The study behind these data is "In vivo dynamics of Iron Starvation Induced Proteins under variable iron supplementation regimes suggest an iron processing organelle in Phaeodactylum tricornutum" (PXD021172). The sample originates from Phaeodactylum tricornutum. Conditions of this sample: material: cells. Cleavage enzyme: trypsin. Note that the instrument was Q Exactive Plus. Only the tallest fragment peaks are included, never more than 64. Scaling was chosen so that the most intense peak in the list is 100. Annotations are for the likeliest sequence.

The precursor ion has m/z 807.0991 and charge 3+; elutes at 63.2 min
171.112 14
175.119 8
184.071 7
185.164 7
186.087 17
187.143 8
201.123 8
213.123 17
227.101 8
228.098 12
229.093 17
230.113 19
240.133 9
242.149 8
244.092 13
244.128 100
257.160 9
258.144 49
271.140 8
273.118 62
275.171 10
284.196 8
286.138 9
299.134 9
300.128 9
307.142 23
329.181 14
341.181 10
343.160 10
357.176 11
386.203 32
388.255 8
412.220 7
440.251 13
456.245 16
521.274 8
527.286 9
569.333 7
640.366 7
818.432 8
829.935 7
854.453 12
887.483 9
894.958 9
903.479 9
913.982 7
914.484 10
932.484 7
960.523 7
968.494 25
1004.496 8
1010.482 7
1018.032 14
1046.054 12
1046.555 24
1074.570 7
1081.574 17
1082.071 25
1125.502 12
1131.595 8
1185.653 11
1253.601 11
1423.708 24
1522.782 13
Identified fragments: 240.133 b3-H2O | 242.149 internal AVA | 244.092 internal AGD | 258.144 b3 | 284.196 internal IVA | 286.138 internal GDI | 307.142 y2 | 329.181 b4 | 343.160 internal VAGD | 357.176 internal AGDI | 386.203 b5 | 521.274 y4 | 818.432 y15(2+) | 903.479 y17(2+) | 1010.482 y9 | 1046.054 y20(2+) | 1046.555 y20(2+) iso1 | 1081.574 y21(2+) | 1082.071 y21(2+) iso1 | 1125.502 y10 | 1253.601 y11 | 1423.708 y13 | 1522.782 y14
Possible identities:
1) SAVAGDIVALVGLKDTTTGETLC(cam)K | 0.99
Modified residues: carbamidomethylation on C23; Formula: C103H179N27O37S; Calculated mass: 2418.2676 Da; Precursor error: +3.3 ppm; Bonds covered: 12 of 23; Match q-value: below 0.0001; Species: Phaeodactylum tricornutum